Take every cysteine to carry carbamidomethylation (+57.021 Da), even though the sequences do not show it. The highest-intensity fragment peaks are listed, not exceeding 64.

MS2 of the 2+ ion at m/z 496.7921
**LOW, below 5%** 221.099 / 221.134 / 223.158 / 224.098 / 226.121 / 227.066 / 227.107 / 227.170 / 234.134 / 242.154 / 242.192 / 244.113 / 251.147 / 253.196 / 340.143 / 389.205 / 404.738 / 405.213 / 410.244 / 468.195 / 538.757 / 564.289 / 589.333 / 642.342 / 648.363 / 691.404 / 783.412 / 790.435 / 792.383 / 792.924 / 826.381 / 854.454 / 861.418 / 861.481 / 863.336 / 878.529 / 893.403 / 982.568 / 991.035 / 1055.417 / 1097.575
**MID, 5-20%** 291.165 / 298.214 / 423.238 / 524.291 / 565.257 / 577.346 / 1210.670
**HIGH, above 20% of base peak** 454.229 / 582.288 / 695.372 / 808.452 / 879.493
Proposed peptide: IALLQYGSK, probability 99%
Molecular formula: C46H77N11O13
Precursor error: -0.6 ppm
Cleavages seen: 6 of 8
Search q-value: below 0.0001
Residues the ladder does not order: G7-K9
Labelled peaks:
291.165 y3
298.214 b3
405.213 internal LQY
454.229 y4
565.257 y5-NH3
582.288 y5
695.372 y6
808.452 y7
861.481 y8-H2O
879.493 y8

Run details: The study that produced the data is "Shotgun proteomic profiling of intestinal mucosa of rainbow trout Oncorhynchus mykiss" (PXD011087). The specimen is from Oncorhynchus mykiss. The sample: material: posterior intestinal mucosa; treatment: mock exposure (sterile tryptic soya broth); time: 3 days post exposure; extract: FASP tryptic digest. Enzyme: trypsin. Source instrument: TripleTOF 5600.